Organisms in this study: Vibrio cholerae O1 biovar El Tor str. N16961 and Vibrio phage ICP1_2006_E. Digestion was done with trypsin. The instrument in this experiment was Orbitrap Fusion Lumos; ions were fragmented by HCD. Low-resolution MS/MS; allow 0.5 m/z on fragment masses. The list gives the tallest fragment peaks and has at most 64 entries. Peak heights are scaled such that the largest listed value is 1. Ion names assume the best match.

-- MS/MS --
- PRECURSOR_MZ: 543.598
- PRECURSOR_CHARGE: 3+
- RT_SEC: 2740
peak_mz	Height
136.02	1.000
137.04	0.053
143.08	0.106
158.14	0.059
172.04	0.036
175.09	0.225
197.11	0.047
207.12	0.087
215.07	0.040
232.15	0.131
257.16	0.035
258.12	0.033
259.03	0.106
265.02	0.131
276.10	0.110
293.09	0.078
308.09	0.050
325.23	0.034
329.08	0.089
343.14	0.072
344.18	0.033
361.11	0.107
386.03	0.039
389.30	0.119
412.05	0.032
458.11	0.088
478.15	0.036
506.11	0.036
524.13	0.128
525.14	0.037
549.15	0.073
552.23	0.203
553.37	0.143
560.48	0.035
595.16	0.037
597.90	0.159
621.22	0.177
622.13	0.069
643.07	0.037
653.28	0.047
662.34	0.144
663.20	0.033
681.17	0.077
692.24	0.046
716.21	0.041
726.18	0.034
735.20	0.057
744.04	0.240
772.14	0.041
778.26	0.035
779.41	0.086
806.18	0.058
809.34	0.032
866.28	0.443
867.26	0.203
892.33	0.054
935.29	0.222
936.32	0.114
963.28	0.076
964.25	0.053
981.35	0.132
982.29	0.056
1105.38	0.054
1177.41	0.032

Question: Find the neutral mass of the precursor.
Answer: Subtract 1.00728 from the m/z and multiply the result by 3: 1627.772 Da.

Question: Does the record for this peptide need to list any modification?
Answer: Modifications to report: none.

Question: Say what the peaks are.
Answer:
mz,ion
136.02,imm Y
143.08,b2
175.09,y1
259.03,y2-NH3
276.10,y2
389.30,y3
552.23,y4
597.90,y11²⁺
621.22,b12²⁺
662.34,y12²⁺
681.17,y5
744.04,y13²⁺
779.41,y14²⁺
809.34,y7
866.28,y8
867.26,y8 iso1
981.35,y9
982.29,y9 iso1

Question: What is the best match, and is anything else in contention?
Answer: AAYEGRDGGAEYLTR
Assignment confidence: very strong

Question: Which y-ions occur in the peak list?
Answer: y1, y2, y3, y4, y5, y7, y8, y9, y11, y12, y13 and y14.

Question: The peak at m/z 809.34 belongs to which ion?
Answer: m/z 809.34 is identified as y7, representing the last 7 residues (GAEYLTR), charge 1+.

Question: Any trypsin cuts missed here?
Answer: Yes, 1: after R6.